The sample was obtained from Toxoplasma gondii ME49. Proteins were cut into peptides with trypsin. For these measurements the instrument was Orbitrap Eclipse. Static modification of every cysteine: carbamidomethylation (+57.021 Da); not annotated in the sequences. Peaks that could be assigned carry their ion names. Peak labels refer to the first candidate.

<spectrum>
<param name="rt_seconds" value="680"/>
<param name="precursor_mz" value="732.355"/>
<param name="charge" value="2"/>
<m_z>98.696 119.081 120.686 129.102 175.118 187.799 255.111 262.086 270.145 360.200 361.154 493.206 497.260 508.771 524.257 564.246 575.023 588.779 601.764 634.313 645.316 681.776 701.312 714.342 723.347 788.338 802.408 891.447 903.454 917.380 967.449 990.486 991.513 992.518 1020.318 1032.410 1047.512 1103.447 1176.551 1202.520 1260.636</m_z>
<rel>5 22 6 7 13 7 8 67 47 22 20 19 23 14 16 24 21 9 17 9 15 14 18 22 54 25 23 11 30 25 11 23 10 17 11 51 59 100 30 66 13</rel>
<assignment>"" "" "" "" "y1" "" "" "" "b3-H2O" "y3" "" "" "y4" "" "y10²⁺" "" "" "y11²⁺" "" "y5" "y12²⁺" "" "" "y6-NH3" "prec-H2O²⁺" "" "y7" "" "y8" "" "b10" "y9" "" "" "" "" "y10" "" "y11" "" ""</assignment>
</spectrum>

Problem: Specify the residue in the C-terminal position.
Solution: Residue: arginine (R).

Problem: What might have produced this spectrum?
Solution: SSLEGSTAPHHGQR (prob. 0.99)

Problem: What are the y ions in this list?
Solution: y1, y3, y4, y5, y7, y8, y9, y10, y11 and y12.

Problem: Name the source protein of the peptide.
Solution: HEAT repeat-containing protein 1 (TGME49_311030, A0A125YY44), residues 1832 to 1845.

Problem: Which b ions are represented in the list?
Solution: b10.

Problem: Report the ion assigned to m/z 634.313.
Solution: The signal at m/z 634.313 is annotated y5: the last 5 residues (HHGQR), charge 1+.